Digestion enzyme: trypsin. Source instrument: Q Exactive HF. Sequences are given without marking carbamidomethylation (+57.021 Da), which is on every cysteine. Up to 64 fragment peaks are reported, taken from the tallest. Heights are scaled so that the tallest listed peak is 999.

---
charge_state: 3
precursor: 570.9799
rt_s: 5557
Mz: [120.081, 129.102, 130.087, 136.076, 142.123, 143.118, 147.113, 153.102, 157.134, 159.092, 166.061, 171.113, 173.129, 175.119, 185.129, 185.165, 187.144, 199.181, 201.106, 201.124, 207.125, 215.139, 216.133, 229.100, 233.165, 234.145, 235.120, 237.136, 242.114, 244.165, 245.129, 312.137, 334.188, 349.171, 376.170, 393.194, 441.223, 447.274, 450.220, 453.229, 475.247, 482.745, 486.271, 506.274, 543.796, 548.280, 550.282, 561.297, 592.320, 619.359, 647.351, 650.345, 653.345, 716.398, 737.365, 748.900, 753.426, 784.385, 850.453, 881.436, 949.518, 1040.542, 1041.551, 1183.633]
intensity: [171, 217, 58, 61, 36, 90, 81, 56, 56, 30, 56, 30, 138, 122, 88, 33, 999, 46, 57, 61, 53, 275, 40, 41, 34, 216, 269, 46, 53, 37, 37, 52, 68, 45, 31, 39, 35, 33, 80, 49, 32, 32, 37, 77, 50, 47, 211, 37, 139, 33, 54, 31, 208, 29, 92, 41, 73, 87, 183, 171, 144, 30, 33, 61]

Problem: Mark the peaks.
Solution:
* 147.113 = y1 +K
* 234.145 = y2 +S
* 349.171 = y3 +D
* 450.220 = y4 +T
* 737.365 = y7 +STV
* 850.453 = y8 +L
* 949.518 = y9 +V
* 543.796 = y10^2 +H
* 1183.633 = y11 +P
* 592.320 = y11^2
* 748.900 = y14^2 +LAE
* 215.139 = b2 +TL
* 129.102 = y1-H2O
* 130.087 = y1-NH3
* 216.133 = y2-H2O
* 187.144 = a2
* 157.134 = int(LA-CO)
* 173.129 = int(LS-CO)
* 185.129 = int(LA)
* 201.124 = int(LS)
* 207.125 = int(PH-CO)
* 235.120 = int(PH)
* 237.136 = int(HV)
* 334.188 = int(PHV)
* 447.274 = int(PHVL)

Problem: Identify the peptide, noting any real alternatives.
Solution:
  TLLAEPHVLSTVTDSK (firm)

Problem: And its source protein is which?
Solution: Subtilisin-like protease (LOC100813564, A0A368UGN4), residues 473 to 488.

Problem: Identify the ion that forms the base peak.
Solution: m/z 187.144 is labelled a2, which refers to the first 2 residues (TL), charge 1+, minus CO.

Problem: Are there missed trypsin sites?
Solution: None were missed.